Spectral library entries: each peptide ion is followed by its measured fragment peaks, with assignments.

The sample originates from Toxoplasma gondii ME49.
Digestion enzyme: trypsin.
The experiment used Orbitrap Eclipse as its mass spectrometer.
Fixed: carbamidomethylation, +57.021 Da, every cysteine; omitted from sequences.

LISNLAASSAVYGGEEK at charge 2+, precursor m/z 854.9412
129.102:14 <y(1)-H2O>
147.112:6 <y(1)>
175.119:8
185.164:6
199.180:40 <a(2)>
200.139:6
202.082:23 <int SN>
227.175:23 <b(2)>
240.134:8
244.092:8 <int GGE>
258.144:8 <y(2)-H2O>
315.166:32 <int ISN>
369.178:7
383.229:9
386.204:11 <int SNLA>
387.186:6 <y(3)-H2O>
410.239:10 <b(4)-H2O>
411.224:7 <b(4)-NH3>
428.250:20 <b(4)>
457.241:7
462.220:12 <y(4)>
496.316:9
499.288:7
519.241:37 <y(5)>
541.334:9 <b(5)>
682.306:54 <y(6)>
781.373:21 <y(7)>
852.411:20 <y(8)>
939.443:24 <y(9)>
1026.475:54 <y(10)>
1035.480:7
1077.524:7
1097.513:84 <y(11)>
1122.502:11
1150.540:6 <y(12)-H2O>
1162.605:7
1168.549:100 <y(12)>
1281.629:14 <y(13)>
1395.686:8 <y(14)>
1482.710:35 <y(15)>
Match confidence: 99%

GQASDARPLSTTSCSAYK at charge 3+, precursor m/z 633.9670
129.066:8
129.102:29 <y(1)-H2O>
130.086:8 <y(1)-NH3>
136.075:10 <imm. Y>
147.113:20 <y(1)>
152.034:10
159.092:13
169.061:32 <b(2)-NH3>
186.087:39 <b(2)>
219.149:7
247.144:12
248.160:10
257.125:9 <b(3)>
310.177:13 <y(2)>
375.203:14
381.217:7 <y(3)>
388.258:16
434.241:15
585.354:25
601.678:10
625.812:10
672.336:8
715.307:14 <y(6)>
721.363:29 <y(13)++>
721.863:51 <y(13)++ iso1>
778.882:7 <y(14)++>
779.376:15
809.400:7
813.881:7 <y(15)-NH3++>
816.353:8 <y(7)>
822.386:17 <y(15)++>
822.893:33 <y(15)++ iso1>
849.409:8 <y(16)-NH3++>
857.909:51 <y(16)++>
858.410:100 <y(16)++ iso1>
913.419:7 <y(17)-NH3++>
1139.563:10
1214.556:8 <y(11)>
1215.575:8
1406.637:8
Match confidence: 99%

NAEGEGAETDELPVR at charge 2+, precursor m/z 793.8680
102.054:5 <imm. E>
141.065:4
158.091:18 <a(2)>
169.059:8 <b(2)-NH3>
175.118:7 <y(1)>
186.086:30 <b(2)>
187.070:7 <int EG>
256.092:4
258.107:4 <int AEG>
280.091:3
298.102:12 <b(3)-NH3>
315.129:24 <b(3)>
316.114:3 <int EGE>
337.113:3
354.213:3 <y(3)-NH3>
355.124:8 <b(4)-NH3>
371.239:38 <y(3)>
372.151:5 <b(4)>
426.159:4
456.167:3
483.184:3 <b(5)-H2O>
484.323:17 <y(4)>
501.194:3 <b(5)>
611.247:3 <b(7)-H2O>
613.366:17 <y(5)>
728.392:15 <y(6)>
784.858:6 <precursor-H2O++>
829.441:37 <y(7)>
940.476:6 <y(8)-H2O>
958.482:52 <y(8)>
1029.520:24 <y(9)>
1068.542:3 <y(10)-H2O>
1086.543:100 <y(10)>
1197.578:4 <y(11)-H2O>
1215.586:23 <y(11)>
1254.592:6 <y(12)-H2O>
1272.607:94 <y(12)>
1383.636:5 <y(13)-H2O>
1401.651:29 <y(13)>
1482.668:4
Match confidence: 99%

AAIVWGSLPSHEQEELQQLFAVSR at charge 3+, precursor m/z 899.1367
175.119:9 <y(1)>
211.145:9 <int LP>
256.166:48 <b(3)>
262.151:10 <y(2)>
355.235:10 <b(4)>
432.259:14 <y(4)>
455.225:9
541.310:9 <b(5)>
569.295:10
579.325:17 <y(5)>
586.325:12
692.408:12 <y(6)>
727.448:61
820.469:17 <y(7)>
840.534:22
850.973:16
857.431:11 <y(14)++>
911.570:23
948.524:13 <y(8)>
949.487:39 <y(16)++>
949.977:45
1012.614:27
1061.602:12 <y(9)>
1078.045:35 <y(19)++>
1099.650:100
1162.589:11
1171.086:42 <y(20)++>
1171.589:69 <y(20)++ iso1>
1190.667:10 <y(10)>
1212.735:47
1220.615:12 <y(21)++>
1283.768:20
1319.674:11
1397.818:12
1447.750:10 <y(12)>
1448.765:11 <y(12) iso1>
1484.835:12
1576.795:20 <y(13)>
1577.777:10
1898.965:10
Match confidence: 99%